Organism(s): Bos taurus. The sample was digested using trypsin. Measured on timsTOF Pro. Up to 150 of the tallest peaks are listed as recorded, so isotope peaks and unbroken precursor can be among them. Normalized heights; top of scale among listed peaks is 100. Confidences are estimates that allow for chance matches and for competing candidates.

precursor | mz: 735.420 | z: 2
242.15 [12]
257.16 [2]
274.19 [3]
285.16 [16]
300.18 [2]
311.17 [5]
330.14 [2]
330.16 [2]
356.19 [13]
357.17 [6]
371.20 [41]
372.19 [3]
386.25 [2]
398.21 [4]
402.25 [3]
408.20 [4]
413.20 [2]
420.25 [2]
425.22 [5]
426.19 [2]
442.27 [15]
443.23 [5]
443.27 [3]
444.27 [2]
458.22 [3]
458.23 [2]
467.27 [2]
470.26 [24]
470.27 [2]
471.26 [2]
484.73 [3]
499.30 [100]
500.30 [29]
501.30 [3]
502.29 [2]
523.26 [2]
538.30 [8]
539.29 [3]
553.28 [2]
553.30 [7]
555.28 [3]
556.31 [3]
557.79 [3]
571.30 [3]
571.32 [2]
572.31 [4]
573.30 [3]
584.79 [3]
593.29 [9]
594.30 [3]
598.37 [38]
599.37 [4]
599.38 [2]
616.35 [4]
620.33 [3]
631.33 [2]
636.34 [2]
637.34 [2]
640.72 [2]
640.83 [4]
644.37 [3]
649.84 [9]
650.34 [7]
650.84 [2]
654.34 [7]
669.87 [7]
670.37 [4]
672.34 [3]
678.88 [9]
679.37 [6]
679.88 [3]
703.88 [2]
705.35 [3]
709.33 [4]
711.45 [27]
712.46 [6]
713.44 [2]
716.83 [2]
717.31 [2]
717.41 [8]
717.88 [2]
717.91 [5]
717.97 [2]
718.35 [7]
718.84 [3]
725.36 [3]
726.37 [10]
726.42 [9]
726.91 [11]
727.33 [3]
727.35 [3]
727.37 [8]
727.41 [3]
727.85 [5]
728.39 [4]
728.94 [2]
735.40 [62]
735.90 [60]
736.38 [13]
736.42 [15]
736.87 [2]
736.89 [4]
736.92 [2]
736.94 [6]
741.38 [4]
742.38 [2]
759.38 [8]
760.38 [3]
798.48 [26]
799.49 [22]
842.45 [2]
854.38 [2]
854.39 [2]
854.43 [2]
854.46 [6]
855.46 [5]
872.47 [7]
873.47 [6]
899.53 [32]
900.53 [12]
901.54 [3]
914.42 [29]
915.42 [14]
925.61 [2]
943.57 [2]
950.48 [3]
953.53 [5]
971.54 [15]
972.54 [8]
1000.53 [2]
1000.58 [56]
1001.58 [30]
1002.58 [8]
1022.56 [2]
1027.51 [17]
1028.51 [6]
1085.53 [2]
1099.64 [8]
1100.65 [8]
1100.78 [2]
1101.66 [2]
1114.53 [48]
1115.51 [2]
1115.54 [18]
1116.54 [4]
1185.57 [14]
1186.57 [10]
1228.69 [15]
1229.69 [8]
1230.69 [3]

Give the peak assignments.
274.19: y2 +VR
402.25: y4 +GA
499.30: y5 +P
598.37: y6 +V
711.45: y7 +L
798.48: y8 +S
899.53: y9 +T
1000.58: y10 +T
1099.64: y11 +V
1228.69: y12 +E
678.88: y13 2+ +Q
242.15: b2 +IQ
371.20: b3 +E
470.26: b4 +V
571.32: b5 +T
672.34: b6 +T
759.38: b7 +S
872.47: b8 +L
971.54: b9 +V
257.16: y2-NH3
669.87: y13-H2O 2+
553.30: b5-H2O
654.34: b6-H2O
741.38: b7-H2O
854.46: b8-H2O
953.53: b9-H2O
442.27: a4
726.42: precursor-H2O 2+
726.91: precursor-NH3 2+
330.16: internal EVT
357.17: internal QEV
443.27: a4 13C
500.30: y5 13C
599.37: y6 13C
670.37: y13-H2O 2+ 13C
712.46: y7 13C
742.38: b7-H2O 13C
760.38: b7 13C
799.49: y8 13C
855.46: b8-H2O 13C
873.47: b8 13C
900.53: y9 13C
901.54: y9 13C2
972.54: b9 13C
1001.58: y10 13C
1002.58: y10 13C2
1100.65: y11 13C
1101.66: y11 13C2
1229.69: y12 13C
1230.69: y12 13C2

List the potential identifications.
IQEVTTSLVPGAVR
Confidence: confident, 99%
Other contenders: n/a

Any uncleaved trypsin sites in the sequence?
Missed sites: 0.

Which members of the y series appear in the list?
y2, y4, y5, y6, y7, y8, y9, y10, y11, y12 and y13.